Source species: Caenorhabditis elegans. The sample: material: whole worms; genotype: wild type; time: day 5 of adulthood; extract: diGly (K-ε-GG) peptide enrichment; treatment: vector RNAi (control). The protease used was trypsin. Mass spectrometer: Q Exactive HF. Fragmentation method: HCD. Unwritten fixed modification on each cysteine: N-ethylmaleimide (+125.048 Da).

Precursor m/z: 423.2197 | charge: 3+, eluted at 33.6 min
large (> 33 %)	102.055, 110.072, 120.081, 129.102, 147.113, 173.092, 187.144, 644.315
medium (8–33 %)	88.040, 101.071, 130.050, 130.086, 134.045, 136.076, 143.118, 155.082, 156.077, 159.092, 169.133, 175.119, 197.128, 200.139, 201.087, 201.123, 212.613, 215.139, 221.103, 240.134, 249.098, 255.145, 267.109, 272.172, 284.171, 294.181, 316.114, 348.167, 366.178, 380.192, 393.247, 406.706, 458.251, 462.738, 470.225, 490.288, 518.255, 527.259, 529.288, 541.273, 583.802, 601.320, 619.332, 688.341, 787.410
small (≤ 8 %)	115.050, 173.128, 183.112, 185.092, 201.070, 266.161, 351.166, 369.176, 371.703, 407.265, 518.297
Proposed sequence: TLEHVFEQHK - 99%
Modifications: none; Theoretical neutral mass: 1266.6357 Da; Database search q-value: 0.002; Termini: one end was not made by the enzyme
Ion assignments:
a2 187.144
y1 147.113
y1-H2O 129.102
Imm-E 102.055
Imm-H 110.072
Imm-F 120.081
y5 688.341
y7²⁺ 462.738
y8²⁺ 527.259
y1-NH3 130.086
y8-H2O²⁺ 518.255
y6 787.410
Imm-Q 101.071
y9²⁺ 583.802
b2 215.139
y2 284.171
int(EHV) 366.178
int(LEH) 380.192
b2-H2O 197.128
y4 541.273
int(EHV-H2O) 348.167
y2-H2O 266.161